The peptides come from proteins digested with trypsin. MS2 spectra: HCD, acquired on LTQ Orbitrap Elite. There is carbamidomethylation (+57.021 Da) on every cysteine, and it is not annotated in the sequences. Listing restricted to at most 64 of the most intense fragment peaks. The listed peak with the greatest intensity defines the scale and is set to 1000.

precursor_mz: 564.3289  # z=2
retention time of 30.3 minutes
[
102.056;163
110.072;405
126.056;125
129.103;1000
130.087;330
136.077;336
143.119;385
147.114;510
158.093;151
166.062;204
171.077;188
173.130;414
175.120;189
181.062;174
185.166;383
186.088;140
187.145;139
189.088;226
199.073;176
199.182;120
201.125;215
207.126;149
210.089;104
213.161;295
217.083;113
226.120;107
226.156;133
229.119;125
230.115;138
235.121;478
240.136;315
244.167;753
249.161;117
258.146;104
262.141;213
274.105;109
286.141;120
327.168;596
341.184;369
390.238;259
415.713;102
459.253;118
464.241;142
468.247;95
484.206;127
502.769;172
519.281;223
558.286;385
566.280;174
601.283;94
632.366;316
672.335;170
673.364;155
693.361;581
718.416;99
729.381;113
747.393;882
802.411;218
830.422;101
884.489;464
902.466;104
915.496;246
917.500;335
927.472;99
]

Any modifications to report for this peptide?
Modifications to report: none.

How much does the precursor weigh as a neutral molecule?
1126.643 Da, obtained as 2 × (m/z − 1.00728).

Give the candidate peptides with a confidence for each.
VLIETGRDPK (very high, 99%)

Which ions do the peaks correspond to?
147.114,y1
244.167,y2
673.364,y6
802.411,y7
915.496,y8
213.161,b2
884.489,b8
129.103,y1-H2O
130.087,y1-NH3
226.156,y2-H2O
341.184,y3-H2O
185.166,a2
102.056,imm E

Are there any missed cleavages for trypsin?
The count is 1, after R7.